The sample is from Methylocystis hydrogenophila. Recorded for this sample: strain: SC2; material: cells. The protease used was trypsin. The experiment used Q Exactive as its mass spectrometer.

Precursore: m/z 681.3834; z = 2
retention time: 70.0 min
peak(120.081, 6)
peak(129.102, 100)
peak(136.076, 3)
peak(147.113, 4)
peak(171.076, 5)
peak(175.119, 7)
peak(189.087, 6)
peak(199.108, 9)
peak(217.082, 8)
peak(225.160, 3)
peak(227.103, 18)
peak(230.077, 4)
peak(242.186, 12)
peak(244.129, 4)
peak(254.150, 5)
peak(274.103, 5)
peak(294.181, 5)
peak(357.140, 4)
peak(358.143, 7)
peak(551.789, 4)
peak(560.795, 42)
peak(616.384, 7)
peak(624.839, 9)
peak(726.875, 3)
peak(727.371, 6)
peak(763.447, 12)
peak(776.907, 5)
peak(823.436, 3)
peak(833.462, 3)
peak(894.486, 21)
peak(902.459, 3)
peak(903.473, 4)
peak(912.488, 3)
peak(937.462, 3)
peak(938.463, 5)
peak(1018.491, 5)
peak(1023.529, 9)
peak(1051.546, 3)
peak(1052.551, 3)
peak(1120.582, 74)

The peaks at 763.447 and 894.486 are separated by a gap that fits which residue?
A residue mass of 131.040, that of methionine (M), matches the observed gap of 131.039.

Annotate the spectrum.
F immonium	120.081
y1+	175.119
internal PE-CO	199.108
b2-NH3+	225.160
internal PE	227.103
b2+	242.186
internal PEM	358.143
y9-H2O++	551.789
y9++	560.795
y5+	616.384
y10++	624.839
y6+	763.447
y7+	894.486
y8+	1023.529
y9+	1120.582

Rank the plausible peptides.
LKPEMFTQVLR (almost certain)

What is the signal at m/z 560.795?
m/z 560.795 represents y9++, namely the last 9 residues (PEMFTQVLR), charge 2+.

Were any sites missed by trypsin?
No.

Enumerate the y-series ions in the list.
y1, y5, y6, y7, y8, y9 and y10.